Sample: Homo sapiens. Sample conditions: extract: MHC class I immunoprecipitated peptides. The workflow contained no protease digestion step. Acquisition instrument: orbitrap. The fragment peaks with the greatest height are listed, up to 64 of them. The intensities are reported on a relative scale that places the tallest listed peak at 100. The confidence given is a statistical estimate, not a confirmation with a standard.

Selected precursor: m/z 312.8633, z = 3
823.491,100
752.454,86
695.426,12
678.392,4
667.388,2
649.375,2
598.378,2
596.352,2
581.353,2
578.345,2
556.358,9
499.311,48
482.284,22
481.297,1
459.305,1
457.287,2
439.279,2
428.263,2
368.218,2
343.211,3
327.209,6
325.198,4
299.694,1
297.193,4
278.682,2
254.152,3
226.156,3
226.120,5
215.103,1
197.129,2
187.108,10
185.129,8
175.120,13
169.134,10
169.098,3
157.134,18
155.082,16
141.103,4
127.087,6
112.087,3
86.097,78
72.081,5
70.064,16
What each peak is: {"175.120": "y1", "499.311": "y4", "598.378": "y5", "299.694": "y5++", "695.426": "y6", "752.454": "y7", "823.491": "y8", "185.129": "b2", "481.297": "y4-H2O", "482.284": "y4-NH3", "581.353": "y5-NH3", "368.218": "y7-NH3++", "157.134": "a2", "127.087": "int GP-CO", "141.103": "int PA-CO", "155.082": "int GP", "169.098": "int PA", "169.134": "int PV-CO", "197.129": "int PV", "226.120": "int AGP", "254.152": "int GPV", "325.198": "int PAR", "70.064": "immonium P", "72.081": "immonium V", "86.097": "immonium L/I", "112.087": "immonium R-NH3"}
Candidate sequences: {"LAGPVPARR": 0.99}
PTMs: none; Formula: C41H73N15O10; Calculated monoisotopic mass: 935.5665 Da; Mass error: +1.7 ppm; Protein: Dynein axonemal assembly factor 5 (DNAAF5, Q86Y56); Protein's organism: Homo sapiens; Residues the ladder does not order: P6-R8